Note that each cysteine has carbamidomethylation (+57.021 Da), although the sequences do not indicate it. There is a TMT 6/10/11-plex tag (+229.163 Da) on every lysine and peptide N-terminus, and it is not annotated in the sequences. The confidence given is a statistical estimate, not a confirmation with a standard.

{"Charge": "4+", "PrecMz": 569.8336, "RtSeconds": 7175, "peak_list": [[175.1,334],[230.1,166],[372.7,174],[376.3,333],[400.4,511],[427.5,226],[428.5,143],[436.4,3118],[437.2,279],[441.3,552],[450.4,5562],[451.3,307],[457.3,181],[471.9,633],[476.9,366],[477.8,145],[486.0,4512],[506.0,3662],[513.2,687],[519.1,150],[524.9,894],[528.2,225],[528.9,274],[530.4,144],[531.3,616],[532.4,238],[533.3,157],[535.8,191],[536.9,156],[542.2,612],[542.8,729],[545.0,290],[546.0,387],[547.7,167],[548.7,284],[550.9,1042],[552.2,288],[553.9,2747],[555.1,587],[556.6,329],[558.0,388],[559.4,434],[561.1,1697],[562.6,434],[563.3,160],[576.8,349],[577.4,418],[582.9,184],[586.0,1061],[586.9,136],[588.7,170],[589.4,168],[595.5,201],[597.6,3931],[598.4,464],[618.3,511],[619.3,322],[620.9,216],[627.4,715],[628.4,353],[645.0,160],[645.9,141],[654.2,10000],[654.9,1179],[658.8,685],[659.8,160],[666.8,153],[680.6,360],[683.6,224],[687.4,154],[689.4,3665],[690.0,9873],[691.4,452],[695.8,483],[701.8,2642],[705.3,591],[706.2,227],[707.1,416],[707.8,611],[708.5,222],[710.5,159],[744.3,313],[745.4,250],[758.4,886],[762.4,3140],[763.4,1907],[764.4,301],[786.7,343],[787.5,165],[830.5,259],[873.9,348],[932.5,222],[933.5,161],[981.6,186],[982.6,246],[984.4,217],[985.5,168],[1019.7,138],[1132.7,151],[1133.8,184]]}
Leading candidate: AVMSSGHALSPIIRPLLER
Assignment confidence: high
Mods: only the fixed ones
Formula: C98[13C]4H175N28[15N]O27S
Monoisotopic mass: 2275.3037 Da
Error: +0.7 ppm
Intensity explained: 61%
Protein's organism: Homo sapiens
Measured neutral mass: 2275.305 Da
Ion assignments:
ion	m/z
y1	175.1
b2	400.4
y11(3+)	436.4
b7(2+)	450.4
b8(2+)	486.0
y13(3+)	506.0
y14(3+)	524.9
b3	531.3
b3+i	532.4
b14(3+)	550.9
y9(2+) or y15(3+)	553.9
b10(2+)	586.0
y10(2+)	597.6
b4	618.3
y5	627.4
y5+i	628.4
y11(2+)	654.2
y12(2+)	689.4
b18(3+)	701.8
b5	705.3
b5+i	706.2
y13(2+)	758.4
b6	762.4
b6+i	763.4

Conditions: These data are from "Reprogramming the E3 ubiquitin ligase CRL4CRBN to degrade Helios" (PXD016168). The sample originates from Homo sapiens. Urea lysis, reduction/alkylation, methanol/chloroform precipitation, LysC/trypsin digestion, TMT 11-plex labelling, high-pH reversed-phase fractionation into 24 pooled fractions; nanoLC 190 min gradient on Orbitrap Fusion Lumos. Proteins were subjected to digestion with trypsin. The measurements used Orbitrap Fusion Lumos as the mass spectrometer and CID for fragmentation. Expect fragment mass errors of up to 0.5 m/z.